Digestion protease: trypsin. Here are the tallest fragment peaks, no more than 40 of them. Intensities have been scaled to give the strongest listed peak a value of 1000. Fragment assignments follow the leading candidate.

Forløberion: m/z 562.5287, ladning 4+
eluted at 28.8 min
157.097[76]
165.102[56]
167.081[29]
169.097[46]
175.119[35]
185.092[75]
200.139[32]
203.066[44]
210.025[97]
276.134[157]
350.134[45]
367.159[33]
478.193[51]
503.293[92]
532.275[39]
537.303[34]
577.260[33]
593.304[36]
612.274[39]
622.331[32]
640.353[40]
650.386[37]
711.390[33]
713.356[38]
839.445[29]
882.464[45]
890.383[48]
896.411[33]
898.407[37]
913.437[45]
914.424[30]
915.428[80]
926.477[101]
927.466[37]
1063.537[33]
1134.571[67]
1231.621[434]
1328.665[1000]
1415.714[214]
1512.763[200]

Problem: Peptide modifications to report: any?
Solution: No modifications to list.

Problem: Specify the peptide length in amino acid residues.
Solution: Length: 22 residues.

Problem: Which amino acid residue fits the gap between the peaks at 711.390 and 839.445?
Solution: Observed difference: 128.055. Matching residue: glutamine (Q). Residue mass: 128.059.

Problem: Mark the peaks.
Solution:
| m/z | ion |
|---|---|
| 157.097 | PS-CO internal |
| 167.081 | PS-H2O internal |
| 169.097 | AP internal |
| 175.119 | y1 |
| 185.092 | PS internal |
| 203.066 | b2 |
| 276.134 | FQ internal |
| 350.134 | b3 |
| 478.193 | b4 |
| 503.293 | y5 |
| 532.275 | y10^2+ |
| 577.260 | b5 |
| 640.353 | y6 |
| 711.390 | y7 |
| 839.445 | y8 |
| 926.477 | y9 |
| 1063.537 | y10 |
| 1134.571 | y11 |
| 1231.621 | y12 |
| 1328.665 | y13 |
| 1415.714 | y14 |
| 1512.763 | y15 |

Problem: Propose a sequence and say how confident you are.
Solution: SDFQVSAPSPPAHSQAHGGLTR
Match confidence: 0.99

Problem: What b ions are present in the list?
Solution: b2, b3, b4 and b5.

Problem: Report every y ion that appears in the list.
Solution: y1, y5, y6, y7, y8, y9, y10, y11, y12, y13, y14 and y15.